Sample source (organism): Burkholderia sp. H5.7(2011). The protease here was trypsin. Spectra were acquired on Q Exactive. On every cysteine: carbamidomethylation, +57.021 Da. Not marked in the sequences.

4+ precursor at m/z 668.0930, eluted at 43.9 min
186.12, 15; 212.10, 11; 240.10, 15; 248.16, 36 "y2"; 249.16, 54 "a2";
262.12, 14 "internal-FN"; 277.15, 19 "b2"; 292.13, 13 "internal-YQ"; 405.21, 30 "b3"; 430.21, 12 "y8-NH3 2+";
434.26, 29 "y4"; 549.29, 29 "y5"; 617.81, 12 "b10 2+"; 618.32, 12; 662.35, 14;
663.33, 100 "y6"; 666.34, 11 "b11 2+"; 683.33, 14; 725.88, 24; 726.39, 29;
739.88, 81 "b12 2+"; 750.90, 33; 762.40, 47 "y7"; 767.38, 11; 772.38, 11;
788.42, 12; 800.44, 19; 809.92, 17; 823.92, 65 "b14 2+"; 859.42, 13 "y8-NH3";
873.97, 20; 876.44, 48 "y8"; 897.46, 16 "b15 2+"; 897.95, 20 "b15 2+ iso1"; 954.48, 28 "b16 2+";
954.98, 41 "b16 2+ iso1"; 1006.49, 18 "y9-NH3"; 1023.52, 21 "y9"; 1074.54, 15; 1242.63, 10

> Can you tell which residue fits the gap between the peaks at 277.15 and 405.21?
It works out to 128.06, which fits glutamine (Q) (residue mass 128.06).

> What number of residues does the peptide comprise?
Length: 23 residues.

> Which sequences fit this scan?
LYQMEKDGRLPFPAFNVNDSVTK (prob. 99%)

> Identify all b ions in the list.
b2, b3, b10, b11, b12, b14, b15 and b16.

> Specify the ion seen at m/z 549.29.
That's y5 at m/z 549.29, in other words the last 5 residues (DSVTK), charge 1+.

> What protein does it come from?
Adenosylhomocysteinase (ahcY, A0AA88Z7X3, Burkholderia cepacia), residues 206 to 228 (shared; other genes: 1).